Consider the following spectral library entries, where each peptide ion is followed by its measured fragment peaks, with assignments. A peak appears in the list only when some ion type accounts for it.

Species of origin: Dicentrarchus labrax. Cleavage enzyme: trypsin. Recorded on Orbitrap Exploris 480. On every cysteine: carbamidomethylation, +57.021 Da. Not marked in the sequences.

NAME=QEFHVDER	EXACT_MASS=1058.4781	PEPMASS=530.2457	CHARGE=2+
|mass|rel_int|annotation|
|-----|-----|-----|
|120.081|19.67|imm(F)|
|158.092|3.49|y1-NH3|
|175.119|27.05|y1|
|209.140|2.00|internal HV-CO|
|230.113|11.18|a2|
|237.135|2.42|internal HV|
|240.098|16.11|b2-H2O|
|241.079|4.94|b2-NH3|
|257.140|4.29|internal FH-CO|
|258.109|10.52|b2|
|285.134|7.57|internal FH|
|286.151|2.86|y2-H2O|
|287.136|2.74|y2-NH3|
|304.161|100.00|y2|
|328.161|25.20|y5^2+|
|352.162|5.98|internal HVD|
|384.206|1.95|internal FHV|
|387.166|5.83|b3-H2O|
|401.695|10.49|y6^2+|
|405.177|3.46|b3|
|419.189|18.42|y3|
|457.211|2.74|y7-H2O^2+|
|499.228|5.31|internal FHVD|
|500.246|2.07|y4-H2O|
|518.257|28.91|y4|
|521.241|39.16|precursor-H2O^2+|
|521.736|56.98|precursor-NH3^2+|
|524.223|4.30|b4-H2O|
|525.209|16.36|b4-NH3|
|623.293|2.64|b5-H2O|
|624.278|4.91|b5-NH3|
|655.316|30.52|y5|
|738.320|15.62|b6-H2O|
|739.309|22.63|b6-NH3|
|756.333|3.14|b6|
|802.384|34.20|y6|
|868.348|2.02|b7-NH3|
|931.425|5.53|y7|
END
Estimated probability: 99%

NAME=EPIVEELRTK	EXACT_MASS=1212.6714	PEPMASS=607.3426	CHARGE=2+
|mass|rel_int|annotation|
|-----|-----|-----|
|129.102|17.26|y1-H2O|
|130.086|5.87|y1-NH3|
|147.113|11.73|y1|
|183.149|13.65|internal PI-CO|
|185.165|20.20|internal IV-CO|
|199.108|10.06|a2|
|201.123|3.47|internal VE-CO|
|209.092|22.01|b2-H2O|
|211.144|7.38|internal PI|
|213.160|5.36|internal IV|
|227.103|5.73|b2|
|229.119|6.93|internal VE|
|248.161|5.37|y2|
|322.177|6.82|b3-H2O|
|388.220|2.53|y6^2+|
|404.262|9.14|y3|
|421.245|12.46|b4-H2O|
|437.753|16.53|y7^2+|
|494.299|5.99|y8^2+|
|517.347|22.08|y4|
|542.823|14.59|y9^2+|
|550.286|4.59|b5-H2O|
|598.339|73.10|precursor-H2O^2+|
|628.377|4.17|y5-H2O|
|646.389|39.60|y5|
|757.422|12.78|y6-H2O|
|775.431|100.00|y6|
|856.492|3.86|y7-H2O|
|874.500|65.28|y7|
|948.517|4.26|b8-H2O|
|987.586|23.57|y8|
|1067.578|2.53|b9|
END
Estimated probability: 99%

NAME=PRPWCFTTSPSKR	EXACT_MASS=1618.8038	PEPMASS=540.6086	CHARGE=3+
|mass|rel_int|annotation|
|-----|-----|-----|
|120.081|100.00|imm(F)|
|175.119|30.16|y1|
|244.152|10.47|y4^2+|
|254.161|19.22|b2|
|349.164|13.96|b5^2+|
|487.299|33.09|y4|
|537.290|8.56|b4|
|574.331|24.57|y5|
|675.379|34.26|y6|
|697.320|13.51|b5|
|776.421|21.17|y7|
|816.394|9.51|a6|
|844.391|11.62|b6|
|923.487|9.60|y8|
END
Estimated probability: 99%